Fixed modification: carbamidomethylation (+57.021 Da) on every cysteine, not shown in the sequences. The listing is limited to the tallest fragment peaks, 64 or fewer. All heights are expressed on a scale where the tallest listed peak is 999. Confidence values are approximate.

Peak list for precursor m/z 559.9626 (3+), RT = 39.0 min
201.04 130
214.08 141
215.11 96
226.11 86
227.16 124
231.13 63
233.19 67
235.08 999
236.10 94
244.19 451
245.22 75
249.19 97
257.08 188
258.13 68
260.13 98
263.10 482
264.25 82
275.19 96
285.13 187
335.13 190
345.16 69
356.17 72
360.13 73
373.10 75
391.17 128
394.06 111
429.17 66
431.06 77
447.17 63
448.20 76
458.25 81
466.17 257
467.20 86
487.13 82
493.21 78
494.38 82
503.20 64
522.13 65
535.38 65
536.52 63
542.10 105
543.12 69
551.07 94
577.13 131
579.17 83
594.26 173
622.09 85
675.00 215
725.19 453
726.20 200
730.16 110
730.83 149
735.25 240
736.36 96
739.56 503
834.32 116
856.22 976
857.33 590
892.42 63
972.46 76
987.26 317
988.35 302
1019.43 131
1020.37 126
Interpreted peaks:
739.56: y13^2+
244.19: y2
675.00: y12^2+
201.04: b2
227.16: y2-NH3
226.11: y2-H2O
487.13: y9^2+
458.25: y4
972.46: y9
373.10: b7-H2O^2+
345.16: y3
535.38: y10-H2O^2+
Peptide candidates: {"SIEFNDGTKLDLTPK": "90%"}
Molecular formula: C74H120N18O26 | Error: +2.3 ppm | Matched intensity: 18% | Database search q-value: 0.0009 | Residues whose order the peaks leave open: S1-I2, F4-D6, G7-D11, P14-K15

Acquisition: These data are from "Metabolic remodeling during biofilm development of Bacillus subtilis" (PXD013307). Sample: Bacillus subtilis subsp. subtilis NCIB 3610 = ATCC 6051 = DSM 10. The protease here was trypsin. MS/MS fragmentation: HCD. Fragment masses are of low resolution, good to about 0.5 m/z.